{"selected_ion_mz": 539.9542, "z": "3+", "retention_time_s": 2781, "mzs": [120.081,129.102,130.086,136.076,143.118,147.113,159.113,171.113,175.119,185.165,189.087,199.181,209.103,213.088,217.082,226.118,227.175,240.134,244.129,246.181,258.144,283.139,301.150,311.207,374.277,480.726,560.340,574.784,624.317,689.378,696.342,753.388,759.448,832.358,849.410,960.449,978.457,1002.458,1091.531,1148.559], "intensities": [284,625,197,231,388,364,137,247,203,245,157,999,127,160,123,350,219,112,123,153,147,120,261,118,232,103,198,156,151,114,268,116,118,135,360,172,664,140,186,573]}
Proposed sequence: ILGSVGIEC(cam)EADKVK (confident)
Mods: carbamidomethylation on C9
Theoretical neutral mass: 1616.8444 Da
Bonds covered: 11 of 14
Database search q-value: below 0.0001
From protein: Large ribosomal subunit protein P2 (DPMN_033989, A0A9D4M6P6)
Taxon: Dreissena polymorpha
Marked peaks: 147.11 is y(1) +K; 246.18 is y(2) +V; 374.28 is y(3) +K; 560.34 is y(5) +AD; 689.38 is y(6) +E; 849.41 is y(7) +C(cam); 978.46 is y(8) +E; 1091.53 is y(9) +I; 1148.56 is y(10) +G; 574.78 is y(10)++; 624.32 is y(11)++ +V; 696.34 is y(13)++ +GS; 227.18 is b(2) +IL; 129.10 is y(1)-H2O; 130.09 is y(1)-NH3; 960.45 is y(8)-H2O; 480.73 is y(8)-H2O++; 199.18 is a(2); 143.12 is internal-LG-CO; 171.11 is internal-LG; 240.13 is internal-LGS-H2O; 244.13 is internal-DK; 258.14 is internal-LGS; 301.15 is internal-GSVG

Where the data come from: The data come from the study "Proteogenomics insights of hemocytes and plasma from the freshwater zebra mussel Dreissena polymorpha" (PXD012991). The sample was prepared from Dreissena polymorpha. The proteins had been digested by trypsin. Acquired on Q Exactive.